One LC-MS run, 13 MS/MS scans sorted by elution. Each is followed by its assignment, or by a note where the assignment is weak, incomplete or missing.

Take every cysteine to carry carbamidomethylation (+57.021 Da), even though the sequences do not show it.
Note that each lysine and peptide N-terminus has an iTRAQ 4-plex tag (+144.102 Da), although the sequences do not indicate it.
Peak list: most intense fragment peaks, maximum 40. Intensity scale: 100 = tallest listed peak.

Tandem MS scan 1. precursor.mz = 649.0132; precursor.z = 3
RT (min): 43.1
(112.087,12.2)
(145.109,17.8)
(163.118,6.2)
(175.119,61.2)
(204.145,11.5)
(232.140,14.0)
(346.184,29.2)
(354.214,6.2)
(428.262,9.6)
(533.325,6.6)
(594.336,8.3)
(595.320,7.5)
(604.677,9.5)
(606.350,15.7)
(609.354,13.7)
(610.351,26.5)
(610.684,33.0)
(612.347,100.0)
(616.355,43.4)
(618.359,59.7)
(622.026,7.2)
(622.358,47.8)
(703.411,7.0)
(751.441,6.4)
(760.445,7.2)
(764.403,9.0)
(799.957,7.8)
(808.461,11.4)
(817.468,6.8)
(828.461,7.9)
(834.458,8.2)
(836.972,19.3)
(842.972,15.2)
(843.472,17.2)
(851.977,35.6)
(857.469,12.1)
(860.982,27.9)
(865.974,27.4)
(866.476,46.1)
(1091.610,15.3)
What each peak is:
immonium R-NH3: 112.09
intact tag: 145.11
y1: 175.12
a1: 204.15
b1: 232.14
b3: 346.18
y3-NH3: 354.21
y4: 428.26
b8++: 533.33
y6-H2O: 594.34
y6-NH3: 595.32
y6: 612.35
parent-H3PO4+++: 616.36
b10-H3PO4++: 618.36
y13-H3PO4++: 751.44
y15-H3PO4++: 808.46
b15-H3PO4++: 836.97
Peptide: SGGPPPKRST(+79.97)PSGPVR [85%]
Order taken from the database: P4-R8, S9-T10, P11-S12, G13-V15

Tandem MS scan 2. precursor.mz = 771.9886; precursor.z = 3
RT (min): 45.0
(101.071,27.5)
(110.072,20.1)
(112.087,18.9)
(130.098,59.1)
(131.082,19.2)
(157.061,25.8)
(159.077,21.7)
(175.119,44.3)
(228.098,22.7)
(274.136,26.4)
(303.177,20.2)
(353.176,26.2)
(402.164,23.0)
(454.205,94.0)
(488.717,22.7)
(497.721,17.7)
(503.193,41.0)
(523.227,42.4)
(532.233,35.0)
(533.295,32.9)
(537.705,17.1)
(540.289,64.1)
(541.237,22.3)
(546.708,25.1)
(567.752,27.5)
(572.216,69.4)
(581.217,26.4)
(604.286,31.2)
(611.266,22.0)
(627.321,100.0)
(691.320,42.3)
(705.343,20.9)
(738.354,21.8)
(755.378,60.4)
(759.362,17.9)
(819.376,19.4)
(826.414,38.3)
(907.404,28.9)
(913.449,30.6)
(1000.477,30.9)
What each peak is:
immonium Q: 101.07
immonium R-NH3: 112.09
internal-SA-CO: 131.08
internal-SA: 159.08
y1: 175.12
y5++: 274.14
y3: 303.18
b5-H3PO4++: 353.18
b5++: 402.16
b7-H3PO4++: 454.21
b8-H3PO4++: 497.72
b7++: 503.19
b3-H3PO4: 533.30
b8-H2O++: 537.71
y6-CH4SO: 540.29
b9-H3PO4++: 541.24
b8++: 546.71
b9-H2O++: 581.22
y6: 604.29
y7-CH4SO: 627.32
y7: 691.32
b5-H3PO4: 705.34
y8-CH4SO: 755.38
y8: 819.38
y9-CH4SO: 826.41
b7-H3PO4: 907.40
y10-CH4SO: 913.45
y11-CH4SO: 1000.48
Peptide: RYS(+79.97)GDSDSSASSAQSGPM(+15.99)GAR [99%]
Protein's organism: Mus musculus | Order taken from the database: R1-D5, S6-D7, S9-A13, P17-M18, G19-A20

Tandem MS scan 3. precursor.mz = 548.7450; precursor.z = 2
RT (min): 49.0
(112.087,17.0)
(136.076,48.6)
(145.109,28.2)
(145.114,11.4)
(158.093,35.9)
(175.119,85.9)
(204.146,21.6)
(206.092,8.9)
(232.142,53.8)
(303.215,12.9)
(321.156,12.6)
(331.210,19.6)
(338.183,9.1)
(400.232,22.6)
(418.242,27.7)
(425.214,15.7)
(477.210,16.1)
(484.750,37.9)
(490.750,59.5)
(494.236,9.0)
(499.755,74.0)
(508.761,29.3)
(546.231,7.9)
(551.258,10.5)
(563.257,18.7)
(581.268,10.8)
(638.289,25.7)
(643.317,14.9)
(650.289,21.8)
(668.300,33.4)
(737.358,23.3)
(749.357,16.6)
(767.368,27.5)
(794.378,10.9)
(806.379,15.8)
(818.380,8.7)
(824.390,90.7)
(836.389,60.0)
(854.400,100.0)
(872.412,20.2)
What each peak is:
immonium R-NH3: 112.09
immonium Y: 136.08
intact tag: 145.11
y1-NH3: 158.09
y1: 175.12
a1: 204.15
b1: 232.14
a2: 303.22
y2-NH3: 321.16
b2: 331.21
y2: 338.18
b3-H2O: 400.23
b3: 418.24
y3: 425.21
y4-H3PO4: 494.24
parent-H3PO4++: 499.76
y5-H3PO4: 581.27
y6-H3PO4: 668.30
y7-H3PO4: 767.37
b7-H3PO4: 824.39
Peptide: SVSSS(+79.97)SYR [80%]; or SVSSSS(+79.97)YR [10%]; or SVSS(+79.97)SSYR [10%]
These differ only in where the modification sits.
Protein's organism: Mus musculus

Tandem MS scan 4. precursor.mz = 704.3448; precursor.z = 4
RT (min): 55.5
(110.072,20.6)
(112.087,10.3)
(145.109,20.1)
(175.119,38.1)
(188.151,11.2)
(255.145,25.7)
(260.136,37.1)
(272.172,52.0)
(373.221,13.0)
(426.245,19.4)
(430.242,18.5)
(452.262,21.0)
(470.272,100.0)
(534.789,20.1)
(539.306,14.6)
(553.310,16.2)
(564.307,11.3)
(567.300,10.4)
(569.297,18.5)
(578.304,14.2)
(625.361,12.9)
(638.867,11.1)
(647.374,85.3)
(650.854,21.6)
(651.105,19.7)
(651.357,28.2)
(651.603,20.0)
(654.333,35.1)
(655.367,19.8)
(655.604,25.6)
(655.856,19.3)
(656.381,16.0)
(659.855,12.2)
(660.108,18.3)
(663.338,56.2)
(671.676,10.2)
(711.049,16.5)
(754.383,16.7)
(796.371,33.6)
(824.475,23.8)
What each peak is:
immonium H: 110.07
immonium R-NH3: 112.09
intact tag: 145.11
y1: 175.12
y2-NH3: 255.15
b1: 260.14
y2: 272.17
b2: 373.22
b3: 430.24
y4-H2O: 452.26
y4: 470.27
b7++: 534.79
a4: 539.31
y5-H3PO4: 553.31
b4: 567.30
b8-H2O++: 569.30
b8++: 578.30
y11-H3PO4++: 647.37
b5-H2O: 663.34
y7-H3PO4: 754.38
b6: 796.37
Peptide: DLGHNDKSST(+79.97)PGLKSNT(+79.97)PTPR [50%]; or DLGHNDKSST(+79.97)PGLKSNTPT(+79.97)PR [30%]; or DLGHNDKSS(+79.97)TPGLKSNT(+79.97)PTPR [5%]
These differ only in where the modification sits.
Protein's organism: Mus musculus

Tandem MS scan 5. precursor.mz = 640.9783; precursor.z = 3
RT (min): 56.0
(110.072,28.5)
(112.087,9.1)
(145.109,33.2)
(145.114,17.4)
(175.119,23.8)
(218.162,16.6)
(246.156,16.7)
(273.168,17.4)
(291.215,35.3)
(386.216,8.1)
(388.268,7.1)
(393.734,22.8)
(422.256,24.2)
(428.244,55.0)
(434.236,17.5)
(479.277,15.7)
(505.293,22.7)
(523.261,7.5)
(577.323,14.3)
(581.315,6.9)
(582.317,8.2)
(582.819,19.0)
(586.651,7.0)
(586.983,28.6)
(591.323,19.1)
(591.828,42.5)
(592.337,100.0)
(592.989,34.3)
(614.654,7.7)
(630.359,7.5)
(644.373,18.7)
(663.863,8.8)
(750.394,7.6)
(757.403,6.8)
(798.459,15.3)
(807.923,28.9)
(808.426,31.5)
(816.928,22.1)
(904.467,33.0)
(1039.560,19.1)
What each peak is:
immonium R-NH3: 112.09
intact tag: 145.11
a1: 218.16
b1: 246.16
y1: 291.22
b6++: 393.73
y2: 422.26
b7-H3PO4++: 428.24
b3: 434.24
y3-CH4SO: 505.29
b5: 630.36
y6-CH4SO: 750.39
y8-CH4SO: 904.47
Peptide: TSTPVRS(+79.97)PGGSTM(+15.99)MK [98%]
Protein's organism: Mus musculus | Order taken from the database: S2-T3, P4-V5, S7-M13

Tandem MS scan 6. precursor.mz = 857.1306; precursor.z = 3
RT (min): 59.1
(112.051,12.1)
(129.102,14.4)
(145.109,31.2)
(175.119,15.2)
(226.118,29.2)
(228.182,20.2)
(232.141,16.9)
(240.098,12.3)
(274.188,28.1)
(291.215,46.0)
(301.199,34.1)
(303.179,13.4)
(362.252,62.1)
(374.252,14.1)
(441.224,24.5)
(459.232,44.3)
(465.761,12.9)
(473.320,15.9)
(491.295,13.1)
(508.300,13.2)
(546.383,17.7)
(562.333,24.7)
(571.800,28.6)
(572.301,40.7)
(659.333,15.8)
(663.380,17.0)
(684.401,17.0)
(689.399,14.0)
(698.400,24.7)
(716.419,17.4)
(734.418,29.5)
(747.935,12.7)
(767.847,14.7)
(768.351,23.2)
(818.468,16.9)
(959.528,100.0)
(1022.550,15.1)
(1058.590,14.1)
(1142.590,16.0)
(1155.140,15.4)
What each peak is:
intact tag: 145.11
internal-PQ: 226.12
b1: 232.14
y1-NH3: 274.19
y1: 291.22
b2: 303.18
y2: 362.25
internal-TK: 374.25
b4-H3PO4: 459.23
internal-TKV: 473.32
y3: 491.30
y4: 562.33
y5: 663.38
y11++: 716.42
y6: 734.42
y8: 959.53
y9: 1058.59
Peptide: SASS(+79.97)PKPDTKVPQATAEAK [85%]; or SAS(+79.97)SPKPDTKVPQATAEAK [10%]
These differ only in where the modification sits.
Protein's organism: Mus musculus | Order taken from the database: S3-D8, T9-K10, P12-Q13

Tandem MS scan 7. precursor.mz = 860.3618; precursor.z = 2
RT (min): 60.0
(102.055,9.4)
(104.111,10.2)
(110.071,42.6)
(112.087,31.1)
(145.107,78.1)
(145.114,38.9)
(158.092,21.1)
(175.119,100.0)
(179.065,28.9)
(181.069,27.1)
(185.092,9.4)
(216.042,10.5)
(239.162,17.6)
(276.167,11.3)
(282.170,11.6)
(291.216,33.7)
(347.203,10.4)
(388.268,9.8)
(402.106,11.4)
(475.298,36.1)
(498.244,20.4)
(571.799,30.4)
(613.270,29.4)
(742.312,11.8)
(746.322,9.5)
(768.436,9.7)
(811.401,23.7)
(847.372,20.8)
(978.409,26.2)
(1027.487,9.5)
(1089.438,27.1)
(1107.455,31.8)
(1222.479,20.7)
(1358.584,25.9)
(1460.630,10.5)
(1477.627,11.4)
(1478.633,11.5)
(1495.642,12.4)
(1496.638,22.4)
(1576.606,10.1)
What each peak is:
immonium E: 102.06
immonium H: 110.07
immonium R-NH3: 112.09
y1-NH3: 158.09
y1: 175.12
immonium Y(ph): 216.04
y2: 276.17
b1: 282.17
y3: 347.20
internal-TGY(+79.97): 402.11
b3: 498.24
b4: 613.27
b5: 742.31
y6: 746.32
y7: 847.37
y8: 978.41
y9-H2O: 1089.44
y9: 1107.46
y10: 1222.48
Peptide: HTDDEMTGY(+79.97)VATR [99%]
Protein's organism: Mus musculus | Order taken from the database: T2-D3, G8-V10

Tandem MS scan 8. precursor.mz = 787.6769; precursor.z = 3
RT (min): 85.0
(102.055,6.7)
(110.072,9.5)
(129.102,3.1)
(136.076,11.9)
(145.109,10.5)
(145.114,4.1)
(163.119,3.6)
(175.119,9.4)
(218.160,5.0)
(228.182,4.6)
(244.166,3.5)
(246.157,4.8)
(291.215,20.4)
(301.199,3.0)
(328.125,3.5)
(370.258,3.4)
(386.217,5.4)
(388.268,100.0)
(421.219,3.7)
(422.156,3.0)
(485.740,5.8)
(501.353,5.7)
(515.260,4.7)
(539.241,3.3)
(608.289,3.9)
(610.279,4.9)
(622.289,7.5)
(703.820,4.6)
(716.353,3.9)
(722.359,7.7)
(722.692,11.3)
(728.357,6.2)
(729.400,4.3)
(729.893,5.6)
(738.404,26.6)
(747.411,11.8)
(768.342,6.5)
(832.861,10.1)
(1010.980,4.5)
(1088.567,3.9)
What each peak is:
immonium E: 102.06
immonium Y: 136.08
intact tag: 145.11
a1: 218.16
b1: 246.16
y1: 291.22
y2-H2O: 370.26
b3-H3PO4: 386.22
y2: 388.27
y3: 501.35
b4-H3PO4: 515.26
Peptide: TAS(+79.97)ETRSEGSEY(+79.97)EEIPK [25%]; or TAS(+79.97)ETRSEGS(+79.97)EYEEIPK [20%]; or TAS(+79.97)ETRS(+79.97)EGSEYEEIPK [20%]; or TAS(+79.97)ET(+79.97)RSEGSEYEEIPK [10%]
These differ only in where the modification sits.

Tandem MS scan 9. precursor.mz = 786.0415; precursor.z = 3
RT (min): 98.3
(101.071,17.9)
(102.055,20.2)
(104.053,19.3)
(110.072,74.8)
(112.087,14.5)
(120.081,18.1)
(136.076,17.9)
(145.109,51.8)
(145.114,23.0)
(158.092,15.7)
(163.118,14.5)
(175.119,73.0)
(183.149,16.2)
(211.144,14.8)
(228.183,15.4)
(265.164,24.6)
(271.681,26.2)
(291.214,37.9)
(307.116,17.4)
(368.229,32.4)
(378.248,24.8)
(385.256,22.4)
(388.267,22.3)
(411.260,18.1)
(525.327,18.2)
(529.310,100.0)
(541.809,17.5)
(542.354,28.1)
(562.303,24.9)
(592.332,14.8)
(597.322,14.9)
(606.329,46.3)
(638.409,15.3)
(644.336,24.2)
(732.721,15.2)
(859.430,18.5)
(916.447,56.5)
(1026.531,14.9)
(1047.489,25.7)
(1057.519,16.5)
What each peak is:
immonium Q: 101.07
immonium E: 102.06
immonium M: 104.05
immonium R-NH3: 112.09
intact tag: 145.11
y1-NH3: 158.09
y1: 175.12
internal-LP-CO: 183.15
internal-LP: 211.14
b3++: 271.68
y3-NH3: 368.23
y3: 385.26
b6-H3PO4++: 411.26
b3-NH3: 525.33
y5: 529.31
b9-H3PO4++: 541.81
b3: 542.35
b10-H3PO4++: 606.33
b4-NH3: 638.41
y6: 644.34
y8: 859.43
y9: 916.45
y10: 1047.49
Peptide: LQRLPS(+79.97)SSSEMGSQDGSPLR [70%]; or LQRLPSSSS(+79.97)EMGSQDGSPLR [15%]; or LQRLPSSS(+79.97)SEMGSQDGSPLR [5%]; or LQRLPSS(+79.97)SSEMGSQDGSPLR [5%]
These differ only in where the modification sits.
Protein's organism: Mus musculus

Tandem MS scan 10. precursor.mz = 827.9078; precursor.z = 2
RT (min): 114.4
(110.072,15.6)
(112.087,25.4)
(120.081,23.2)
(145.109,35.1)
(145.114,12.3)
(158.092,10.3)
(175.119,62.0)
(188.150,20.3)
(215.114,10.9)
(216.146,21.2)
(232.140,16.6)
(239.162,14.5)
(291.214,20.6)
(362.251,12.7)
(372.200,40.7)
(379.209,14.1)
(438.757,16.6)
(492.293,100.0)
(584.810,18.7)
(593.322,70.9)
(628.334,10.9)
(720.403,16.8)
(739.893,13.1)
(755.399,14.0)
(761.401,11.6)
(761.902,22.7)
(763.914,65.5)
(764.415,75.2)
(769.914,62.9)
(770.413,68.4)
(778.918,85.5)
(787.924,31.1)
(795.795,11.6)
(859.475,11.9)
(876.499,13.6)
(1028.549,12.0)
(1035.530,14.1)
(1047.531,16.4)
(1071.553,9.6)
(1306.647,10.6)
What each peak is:
immonium R-NH3: 112.09
immonium F: 120.08
intact tag: 145.11
y1-NH3: 158.09
y1: 175.12
a1: 188.15
y2-NH3: 215.11
b1: 216.15
y2: 232.14
b3-H3PO4: 372.20
y3: 379.21
y7++: 438.76
y4: 492.29
y10-NH3++: 584.81
y10++: 593.32
y6: 720.40
parent-H3PO4++: 778.92
y7-NH3: 859.48
y7: 876.50
y9-NH3: 1071.55
Peptide: ASS(+79.97)PPDRIDIFGR [95%]
Protein's organism: Mus musculus | Order taken from the database: S2-S3, P4-D6, I8-D9

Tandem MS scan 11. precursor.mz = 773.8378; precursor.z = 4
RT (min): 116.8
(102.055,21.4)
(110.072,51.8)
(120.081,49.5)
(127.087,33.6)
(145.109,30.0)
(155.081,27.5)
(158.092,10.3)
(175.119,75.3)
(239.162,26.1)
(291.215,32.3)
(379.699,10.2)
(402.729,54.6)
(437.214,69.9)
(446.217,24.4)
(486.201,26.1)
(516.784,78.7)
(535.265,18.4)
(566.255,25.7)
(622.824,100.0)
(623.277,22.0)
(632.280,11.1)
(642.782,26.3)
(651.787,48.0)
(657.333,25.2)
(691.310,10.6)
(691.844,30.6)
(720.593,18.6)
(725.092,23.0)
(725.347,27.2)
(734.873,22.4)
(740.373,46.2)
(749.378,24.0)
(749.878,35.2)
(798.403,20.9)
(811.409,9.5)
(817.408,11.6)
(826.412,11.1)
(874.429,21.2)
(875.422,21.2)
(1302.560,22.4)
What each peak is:
immonium E: 102.06
internal-GP-CO: 127.09
intact tag: 145.11
internal-GP: 155.08
y1-NH3: 158.09
y1: 175.12
b6-H3PO4++: 379.70
y7++: 402.73
b7-H3PO4++: 437.21
y4-H2O: 446.22
b7++: 486.20
y9++: 516.78
y5: 535.27
b9-H3PO4++: 566.26
y11++: 622.82
b10-H3PO4++: 623.28
b11-H3PO4++: 651.79
y12-H3PO4++: 657.33
y14-H3PO4++: 749.38
y14-H3PO4++ M+1: 749.88
y16-H3PO4++: 826.41
b11-H3PO4: 1302.56
Peptide: T(+79.97)EARSSDEENGPPSS(+79.97)PDLDRIAASMR [65%]; or TEARS(+79.97)SDEENGPPSS(+79.97)PDLDRIAASMR [15%]; or TEARSS(+79.97)DEENGPPSS(+79.97)PDLDRIAASMR [10%]
These differ only in where the modification sits.
Protein's organism: Mus musculus

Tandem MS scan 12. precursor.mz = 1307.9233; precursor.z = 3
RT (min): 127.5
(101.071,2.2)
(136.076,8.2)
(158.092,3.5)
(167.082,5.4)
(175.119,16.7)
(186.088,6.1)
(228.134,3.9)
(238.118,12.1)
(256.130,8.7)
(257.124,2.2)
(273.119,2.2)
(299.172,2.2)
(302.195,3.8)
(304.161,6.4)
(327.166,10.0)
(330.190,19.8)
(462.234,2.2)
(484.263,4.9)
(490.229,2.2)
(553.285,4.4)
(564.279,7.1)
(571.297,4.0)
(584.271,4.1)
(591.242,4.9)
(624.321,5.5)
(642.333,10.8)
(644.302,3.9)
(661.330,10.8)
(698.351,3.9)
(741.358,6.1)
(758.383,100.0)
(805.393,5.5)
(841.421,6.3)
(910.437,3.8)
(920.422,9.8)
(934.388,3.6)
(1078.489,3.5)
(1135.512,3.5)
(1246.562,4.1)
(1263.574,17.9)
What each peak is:
immonium Q: 101.07
immonium Y: 136.08
y1-NH3: 158.09
y1: 175.12
internal-GQ: 186.09
internal-GAV: 228.13
internal-PSA-H2O: 238.12
internal-PSA: 256.13
internal-QGA: 257.12
internal-SQG: 273.12
internal-GAVA: 299.17
a2: 302.20
y2: 304.16
internal-PSAA: 327.17
b2: 330.19
b4: 484.26
internal-PSAAY: 490.23
b5-H2O: 553.29
y4: 564.28
b5: 571.30
internal-PPPYE: 584.27
internal-PGSAYD: 591.24
b6-H2O: 624.32
b6: 642.33
y5-NH3: 644.30
y5: 661.33
y6-NH3: 741.36
y6: 758.38
b7: 805.39
y7-H3PO4: 841.42
b8: 920.42
b10: 1078.49
b11: 1135.51
b12: 1263.57
Peptide: GQPGSAYDGTGQPSAAYLSMSQGAVANANST(+79.97)PPPYER [70%]; or GQPGSAYDGTGQPSAAYLSMSQGAVANANS(+79.97)TPPPYER [5%]
These differ only in where the modification sits.

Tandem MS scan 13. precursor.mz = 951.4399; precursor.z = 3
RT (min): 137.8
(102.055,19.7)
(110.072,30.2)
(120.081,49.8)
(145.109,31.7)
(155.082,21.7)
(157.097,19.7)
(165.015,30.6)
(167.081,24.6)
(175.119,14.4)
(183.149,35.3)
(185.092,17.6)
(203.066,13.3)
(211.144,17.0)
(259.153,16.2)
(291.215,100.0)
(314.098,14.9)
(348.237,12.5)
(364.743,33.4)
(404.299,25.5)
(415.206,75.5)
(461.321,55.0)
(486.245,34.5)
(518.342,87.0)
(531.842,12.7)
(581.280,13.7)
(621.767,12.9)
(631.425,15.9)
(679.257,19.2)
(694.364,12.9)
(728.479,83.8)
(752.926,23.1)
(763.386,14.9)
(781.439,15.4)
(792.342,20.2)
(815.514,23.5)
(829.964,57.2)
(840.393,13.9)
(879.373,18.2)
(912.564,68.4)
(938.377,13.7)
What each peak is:
immonium F: 120.08
intact tag: 145.11
internal-SP-CO: 157.10
internal-SP-H2O: 167.08
internal-PL-CO: 183.15
internal-SP: 185.09
internal-SD: 203.07
internal-PL: 211.14
b1: 259.15
y1: 291.22
y6++: 364.74
y2: 404.30
b3-H3PO4: 415.21
y3: 461.32
y4: 518.34
y5: 631.43
b5-H3PO4: 679.26
y6: 728.48
b6-H3PO4: 792.34
y7: 815.51
b7-H3PO4: 879.37
y8: 912.56
Peptide: NSS(+79.97)PS(+79.97)ISPNTSFASDGSPSPLGGIK [70%]; or NS(+79.97)SPS(+79.97)ISPNTSFASDGSPSPLGGIK [10%]; or NSS(+79.97)PSIS(+79.97)PNTSFASDGSPSPLGGIK [10%]
These differ only in where the modification sits.
Protein's organism: Mus musculus

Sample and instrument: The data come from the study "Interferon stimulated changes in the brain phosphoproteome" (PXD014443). The sample derives from Mus musculus. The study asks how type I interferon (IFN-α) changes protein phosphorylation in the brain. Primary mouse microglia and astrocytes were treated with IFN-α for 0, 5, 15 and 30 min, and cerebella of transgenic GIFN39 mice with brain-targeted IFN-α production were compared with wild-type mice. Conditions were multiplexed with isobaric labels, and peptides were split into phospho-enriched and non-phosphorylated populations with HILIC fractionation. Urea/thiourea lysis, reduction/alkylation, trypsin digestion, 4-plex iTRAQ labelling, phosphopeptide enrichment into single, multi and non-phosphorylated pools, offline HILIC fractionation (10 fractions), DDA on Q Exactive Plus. Sample details: material: primary astrocytes; extract: singly phosphorylated peptides; fraction: 2. Protease used: trypsin.